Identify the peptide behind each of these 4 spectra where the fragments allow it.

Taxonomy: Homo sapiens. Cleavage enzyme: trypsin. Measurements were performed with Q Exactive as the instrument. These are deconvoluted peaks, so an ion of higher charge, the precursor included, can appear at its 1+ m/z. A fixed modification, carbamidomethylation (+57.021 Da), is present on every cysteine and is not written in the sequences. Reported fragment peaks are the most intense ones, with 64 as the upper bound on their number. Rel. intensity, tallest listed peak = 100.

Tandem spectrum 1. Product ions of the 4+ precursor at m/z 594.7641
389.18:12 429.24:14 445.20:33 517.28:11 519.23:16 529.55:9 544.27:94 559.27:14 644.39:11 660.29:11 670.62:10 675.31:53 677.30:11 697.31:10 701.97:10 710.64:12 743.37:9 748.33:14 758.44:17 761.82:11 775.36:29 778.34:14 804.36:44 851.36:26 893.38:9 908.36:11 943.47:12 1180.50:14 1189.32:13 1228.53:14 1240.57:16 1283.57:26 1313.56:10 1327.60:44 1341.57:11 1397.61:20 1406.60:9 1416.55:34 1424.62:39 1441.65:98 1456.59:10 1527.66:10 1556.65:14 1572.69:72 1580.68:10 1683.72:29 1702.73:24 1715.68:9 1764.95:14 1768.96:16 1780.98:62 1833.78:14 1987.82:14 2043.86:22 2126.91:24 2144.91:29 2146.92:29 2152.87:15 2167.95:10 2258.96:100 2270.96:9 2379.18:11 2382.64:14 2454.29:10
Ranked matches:
* SGKDGVMEMNSIEPAKETTTNV and a calcium ion in place of two protons (+37.947 Da), position not fixed by the fragments (0.90)
Fragment ions: 1240.57 -> y11+, 1327.60 -> y12+ +S, 1441.65 -> y13+ +N, 1572.69 -> y14+ +M, 851.36 -> y15++ +E, 445.20 -> b5+, 544.27 -> b6+ +V, 675.31 -> b7+ +M, 804.36 -> b8+ +E, 1416.55 -> b13+, 2043.86 -> b19+, 2144.91 -> b20+ +T, 2258.96 -> b21+ +N, 943.47 -> y9-NH3+, 1424.62 -> y13-NH3+, 1683.72 -> y15-H2O+, 908.36 -> y16-NH3++, 2126.91 -> b20-H2O+

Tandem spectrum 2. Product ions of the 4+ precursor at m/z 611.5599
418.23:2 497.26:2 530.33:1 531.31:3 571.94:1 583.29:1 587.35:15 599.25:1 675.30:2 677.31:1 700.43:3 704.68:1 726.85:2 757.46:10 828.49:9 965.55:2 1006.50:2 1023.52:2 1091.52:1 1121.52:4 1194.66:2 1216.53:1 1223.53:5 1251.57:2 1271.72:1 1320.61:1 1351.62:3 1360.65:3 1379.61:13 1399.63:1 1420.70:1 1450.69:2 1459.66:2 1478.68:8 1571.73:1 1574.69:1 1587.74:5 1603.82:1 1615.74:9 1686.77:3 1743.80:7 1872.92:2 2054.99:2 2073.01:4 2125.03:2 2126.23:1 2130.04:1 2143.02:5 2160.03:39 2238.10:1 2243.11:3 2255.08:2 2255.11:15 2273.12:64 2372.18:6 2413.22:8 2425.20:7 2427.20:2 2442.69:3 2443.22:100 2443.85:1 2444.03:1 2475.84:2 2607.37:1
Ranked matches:
* AVLSAEQLRDEEVHAGLGELLR with a calcium ion in place of two protons (+37.947 Da) (unlocalised) (0.90)
Fragment ions: 530.33 -> y4+, 587.35 -> y5+ +G, 700.43 -> y6+ +L, 757.46 -> y7+ +G, 828.49 -> y8+ +A, 965.55 -> y9+ +H, 1360.65 -> y12+ +E[Cation:Ca]EV, 1872.92 -> y16+, 2073.01 -> y18+ +AE, 2160.03 -> y19+ +S, 2273.12 -> y20+ +L, 2372.18 -> y21+ +V, 1379.61 -> b12+, 1478.68 -> b13+ +V, 1615.74 -> b14+ +H, 1686.77 -> b15+ +A, 1743.80 -> b16+ +G, 2054.99 -> y18-H2O+, 2143.02 -> y19-NH3+, 2255.11 -> y20-H2O+, 1351.62 -> a12+, 1450.69 -> a13+, 1587.74 -> a14+, 2443.22 -> parent+

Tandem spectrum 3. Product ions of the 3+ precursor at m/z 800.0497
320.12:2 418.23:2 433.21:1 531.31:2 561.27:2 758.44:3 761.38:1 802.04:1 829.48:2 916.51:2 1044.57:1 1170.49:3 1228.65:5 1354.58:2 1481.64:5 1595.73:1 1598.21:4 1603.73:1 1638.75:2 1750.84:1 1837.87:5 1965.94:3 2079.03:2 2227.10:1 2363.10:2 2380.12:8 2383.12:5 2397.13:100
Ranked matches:
* AKPKEADESLNFEEQILEAAK and a calcium ion in place of two protons (+37.947 Da), position not fixed by the fragments (0.40)
Fragment ions: 418.23 -> y4+, 531.31 -> y5+ +L

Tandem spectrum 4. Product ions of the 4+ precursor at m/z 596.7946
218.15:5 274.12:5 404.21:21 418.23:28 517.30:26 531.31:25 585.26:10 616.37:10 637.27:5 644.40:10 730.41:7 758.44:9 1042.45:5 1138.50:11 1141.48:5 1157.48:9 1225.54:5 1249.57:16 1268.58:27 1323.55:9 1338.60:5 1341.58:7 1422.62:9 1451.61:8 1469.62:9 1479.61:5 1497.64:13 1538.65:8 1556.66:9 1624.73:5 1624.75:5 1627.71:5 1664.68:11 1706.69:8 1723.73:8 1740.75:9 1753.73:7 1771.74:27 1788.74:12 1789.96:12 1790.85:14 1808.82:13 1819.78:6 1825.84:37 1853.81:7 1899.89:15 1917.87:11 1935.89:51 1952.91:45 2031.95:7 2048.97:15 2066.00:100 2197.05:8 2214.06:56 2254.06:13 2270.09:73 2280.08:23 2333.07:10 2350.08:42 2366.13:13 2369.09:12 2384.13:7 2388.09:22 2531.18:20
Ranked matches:
* NGFIQSLKDDPSQSANLLAEAK and a potassium ion in place of a proton (+37.956 Da), position not fixed by the fragments (0.40)
Fragment ions: 218.15 -> y2+ +AK, 418.23 -> y4+ +AE, 531.31 -> y5+ +L, 644.40 -> y6+ +L, 758.44 -> y7+ +N, 1624.75 -> y15+, 1952.91 -> y18+ +QSL, 2066.00 -> y19+ +I, 2270.09 -> y21+ +GF, 1740.75 -> b16+, 1853.81 -> b17+ +L, 1479.61 -> y14-NH3+, 1935.89 -> y18-NH3+, 2048.97 -> y19-NH3+, 1138.50 -> b10-H2O+, 1323.55 -> b12-NH3+, 1451.61 -> b13-NH3+, 1538.65 -> b14-NH3+, 1723.73 -> b16-NH3+, 1825.84 -> a17+, 2384.13 -> parent+, 585.26 -> internal PSQSAN